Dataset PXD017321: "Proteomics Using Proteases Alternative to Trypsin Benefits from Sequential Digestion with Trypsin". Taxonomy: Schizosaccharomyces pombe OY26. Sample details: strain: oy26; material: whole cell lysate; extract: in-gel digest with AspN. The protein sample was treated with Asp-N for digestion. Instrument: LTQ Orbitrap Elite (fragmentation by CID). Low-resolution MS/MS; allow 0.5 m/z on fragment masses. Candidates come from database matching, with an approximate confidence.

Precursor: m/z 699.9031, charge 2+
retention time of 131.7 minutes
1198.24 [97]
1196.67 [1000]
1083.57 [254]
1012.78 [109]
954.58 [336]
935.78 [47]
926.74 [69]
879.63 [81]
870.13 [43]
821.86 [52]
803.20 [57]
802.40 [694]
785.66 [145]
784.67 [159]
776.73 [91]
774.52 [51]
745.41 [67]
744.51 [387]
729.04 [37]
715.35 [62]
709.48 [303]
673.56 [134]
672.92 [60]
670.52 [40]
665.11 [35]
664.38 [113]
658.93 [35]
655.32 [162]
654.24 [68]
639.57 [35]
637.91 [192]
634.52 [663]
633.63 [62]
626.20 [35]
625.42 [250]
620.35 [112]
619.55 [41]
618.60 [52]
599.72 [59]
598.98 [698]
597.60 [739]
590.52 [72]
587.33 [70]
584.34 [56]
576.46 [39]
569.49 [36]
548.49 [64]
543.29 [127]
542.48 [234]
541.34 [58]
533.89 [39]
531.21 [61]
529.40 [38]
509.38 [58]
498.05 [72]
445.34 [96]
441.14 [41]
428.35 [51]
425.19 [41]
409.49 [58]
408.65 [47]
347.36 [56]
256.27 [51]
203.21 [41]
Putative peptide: ASATNPLFPLAIAL, confident
Modified residues: none | Mass error: -0.1 ppm | Explained intensity: 43% | Bond coverage: 5 of 13 | Species: Schizosaccharomyces pombe | Precursor neutral mass: 1397.792 Da | Termini: one end was not made by the enzyme
Fragment assignments:
1198.24 [97] "unassigned"
1196.67 [1000] "b12+"
1083.57 [254] "b11+"
1012.78 [109] "unassigned"
954.58 [336] "y9+"
935.78 [47] "unassigned"
926.74 [69] "unassigned"
879.63 [81] "unassigned"
870.13 [43] "unassigned"
821.86 [52] "unassigned"
803.20 [57] "b8+ isotope"
802.40 [694] "b8+"
785.66 [145] "unassigned"
784.67 [159] "unassigned"
776.73 [91] "unassigned"
774.52 [51] "a8+"
745.41 [67] "y7+ isotope"
744.51 [387] "y7+"
729.04 [37] "unassigned"
715.35 [62] "unassigned"
709.48 [303] "unassigned"
673.56 [134] "unassigned"
672.92 [60] "unassigned"
670.52 [40] "unassigned"
665.11 [35] "unassigned"
664.38 [113] "unassigned"
658.93 [35] "unassigned"
655.32 [162] "b7+"
654.24 [68] "unassigned"
639.57 [35] "unassigned"
637.91 [192] "unassigned"
634.52 [663] "unassigned"
633.63 [62] "unassigned"
626.20 [35] "unassigned"
625.42 [250] "unassigned"
620.35 [112] "unassigned"
619.55 [41] "unassigned"
618.60 [52] "unassigned"
599.72 [59] "unassigned"
598.98 [698] "unassigned"
597.60 [739] "y6+"
590.52 [72] "unassigned"
587.33 [70] "unassigned"
584.34 [56] "unassigned"
576.46 [39] "unassigned"
569.49 [36] "unassigned"
548.49 [64] "unassigned"
543.29 [127] "unassigned"
542.48 [234] "unassigned"
541.34 [58] "unassigned"
533.89 [39] "unassigned"
531.21 [61] "unassigned"
529.40 [38] "unassigned"
509.38 [58] "unassigned"
498.05 [72] "unassigned"
445.34 [96] "b5+"
441.14 [41] "unassigned"
428.35 [51] "b5-NH3+"
425.19 [41] "unassigned"
409.49 [58] "unassigned"
408.65 [47] "unassigned"
347.36 [56] "unassigned"
256.27 [51] "unassigned"
203.21 [41] "y2+"